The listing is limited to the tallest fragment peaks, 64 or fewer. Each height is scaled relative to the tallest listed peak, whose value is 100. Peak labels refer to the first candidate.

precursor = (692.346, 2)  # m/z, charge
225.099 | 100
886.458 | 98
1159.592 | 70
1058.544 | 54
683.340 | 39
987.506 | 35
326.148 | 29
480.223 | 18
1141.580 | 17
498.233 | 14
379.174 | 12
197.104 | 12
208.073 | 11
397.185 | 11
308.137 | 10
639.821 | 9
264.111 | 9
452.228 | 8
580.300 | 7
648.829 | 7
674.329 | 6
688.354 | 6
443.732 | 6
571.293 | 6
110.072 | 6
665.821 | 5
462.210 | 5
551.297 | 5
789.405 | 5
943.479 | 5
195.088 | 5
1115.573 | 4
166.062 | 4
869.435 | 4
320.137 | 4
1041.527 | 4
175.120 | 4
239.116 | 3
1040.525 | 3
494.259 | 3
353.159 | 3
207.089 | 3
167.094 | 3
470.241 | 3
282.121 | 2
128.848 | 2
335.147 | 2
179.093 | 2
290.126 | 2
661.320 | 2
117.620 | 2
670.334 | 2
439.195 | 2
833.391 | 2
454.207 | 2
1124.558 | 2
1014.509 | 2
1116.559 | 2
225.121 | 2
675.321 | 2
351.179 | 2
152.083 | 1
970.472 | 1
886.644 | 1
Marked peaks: b2 = 225.10, y7 = 886.46, y10 = 1159.59, y9 = 1058.54, precursor-H2O²⁺ = 683.34, y8 = 987.51, b3 = 326.15, b5-H2O = 480.22, y10-H2O = 1141.58, b5 = 498.23, b4-H2O = 379.17, a2 = 197.10, b4 = 397.19, b3-H2O = 308.14, y11-H2O²⁺ = 639.82, y3 = 452.23, y10²⁺ = 580.30, y11²⁺ = 648.83, y5 = 688.35, y7²⁺ = 443.73, y10-H2O²⁺ = 571.29, immonium H = 110.07, y4 = 551.30, y6 = 789.41, y7-NH3 = 869.44, y9-H2O iso1 = 1041.53, y1 = 175.12, int(HT) = 239.12, y9-H2O = 1040.53, y8²⁺ = 494.26, b2-H2O = 207.09, a5 = 470.24, b8 = 833.39, int(HVN) = 351.18, y8-NH3 = 970.47
Suggested sequence: SHTATPTHVNYR, 99%
Modified residues: none
Matched intensity: 86%
Bond coverage: 10 of 11
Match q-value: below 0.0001
Observed mass: 1382.677 Da

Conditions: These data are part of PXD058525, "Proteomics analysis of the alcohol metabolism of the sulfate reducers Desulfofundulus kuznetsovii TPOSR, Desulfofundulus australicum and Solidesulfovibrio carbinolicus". Recorded for this sample: material: cells; genotype: wild type; treatment: electron donor: ethanol; dose: 20 mM; medium: sulfate basal medium with cobalt and vitamin B12; time: mid-exponential phase. Cleavage enzyme: trypsin. Peptides were fragmented with HCD and the spectra were recorded on Orbitrap Exploris 480.